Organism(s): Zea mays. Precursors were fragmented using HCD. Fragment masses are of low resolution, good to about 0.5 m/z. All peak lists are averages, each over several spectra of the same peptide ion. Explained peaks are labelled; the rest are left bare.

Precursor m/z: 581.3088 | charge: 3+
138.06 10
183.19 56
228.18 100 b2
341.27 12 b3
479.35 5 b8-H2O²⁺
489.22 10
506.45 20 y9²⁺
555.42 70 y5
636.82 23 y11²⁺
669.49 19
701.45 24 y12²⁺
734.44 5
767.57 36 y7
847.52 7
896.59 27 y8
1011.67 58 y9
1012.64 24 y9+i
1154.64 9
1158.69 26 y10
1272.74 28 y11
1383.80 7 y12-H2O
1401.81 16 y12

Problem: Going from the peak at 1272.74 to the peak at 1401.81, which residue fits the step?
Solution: The two peaks differ by 129.07; this matches glutamate (E), residue mass 129.04.

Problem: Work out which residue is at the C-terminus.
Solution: K, lysine.

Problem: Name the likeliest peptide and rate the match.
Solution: {"INIENFDEVLHGITK": 0.99}

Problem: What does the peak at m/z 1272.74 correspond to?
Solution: It is y11 at m/z 1272.74: the last 11 residues (NFDEVLHGITK), charge 1+.

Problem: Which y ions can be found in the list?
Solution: y5, y7, y8, y9, y10, y11 and y12.